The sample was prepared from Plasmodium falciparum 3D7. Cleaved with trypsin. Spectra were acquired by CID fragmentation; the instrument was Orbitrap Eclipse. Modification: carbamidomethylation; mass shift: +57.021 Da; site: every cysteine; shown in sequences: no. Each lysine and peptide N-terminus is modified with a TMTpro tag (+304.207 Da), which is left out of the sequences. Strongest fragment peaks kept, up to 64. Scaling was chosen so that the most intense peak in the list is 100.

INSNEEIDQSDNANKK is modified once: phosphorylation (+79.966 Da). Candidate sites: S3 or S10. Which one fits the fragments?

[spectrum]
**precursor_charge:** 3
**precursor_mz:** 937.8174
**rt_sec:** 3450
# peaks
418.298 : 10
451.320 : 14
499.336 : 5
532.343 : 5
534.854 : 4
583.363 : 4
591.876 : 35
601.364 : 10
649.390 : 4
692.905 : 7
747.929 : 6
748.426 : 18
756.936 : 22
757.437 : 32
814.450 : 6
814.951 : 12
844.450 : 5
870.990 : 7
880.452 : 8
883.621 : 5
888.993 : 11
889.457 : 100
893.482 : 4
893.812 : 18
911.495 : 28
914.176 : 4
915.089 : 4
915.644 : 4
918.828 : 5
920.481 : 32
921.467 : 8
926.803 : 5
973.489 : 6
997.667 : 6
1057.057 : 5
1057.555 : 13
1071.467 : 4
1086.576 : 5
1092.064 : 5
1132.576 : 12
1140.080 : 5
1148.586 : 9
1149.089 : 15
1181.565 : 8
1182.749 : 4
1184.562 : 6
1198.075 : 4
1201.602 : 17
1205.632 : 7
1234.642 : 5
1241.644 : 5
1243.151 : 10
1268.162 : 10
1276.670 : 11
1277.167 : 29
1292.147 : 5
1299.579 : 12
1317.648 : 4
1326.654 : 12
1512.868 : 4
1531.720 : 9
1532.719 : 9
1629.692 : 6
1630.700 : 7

With the modification at S3, the peptide reads INS[Phospho]NEEIDQSDNANKK. Take y8++ at 756.936, y10++ at 870.990 and b8 at 1299.579: this evidence fits S3 and not S10.

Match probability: 0.99
Fragment ions: 451.320 -> y1; 883.621 -> y2; 997.667 -> y3; 499.336 -> y3++; 534.854 -> y4++; 1182.749 -> y5; 591.876 -> y5++; 649.390 -> y6++; 692.905 -> y7++; 1512.868 -> y8; 756.936 -> y8++; 814.450 -> y9++; 870.990 -> y10++; 1057.057 -> y13++; 418.298 -> b1; 532.343 -> b2; 1071.467 -> b6; 1184.562 -> b7; 1299.579 -> b8; 1629.692 -> b11; 583.363 -> y5-NH3++; 747.929 -> y8-H2O++; 748.426 -> y8-NH3++; 1148.586 -> y15-H3PO4++; 601.364 -> b3-H3PO4; 844.450 -> b5-H3PO4; 973.489 -> b6-H3PO4; 1086.576 -> b7-H3PO4; 1201.602 -> b8-H3PO4; 1531.720 -> b11-H3PO4; 757.437 -> y8++ 13C; 1149.089 -> y15-H3PO4++ 13C; 1532.719 -> b11-H3PO4 13C; 1630.700 -> b11 13C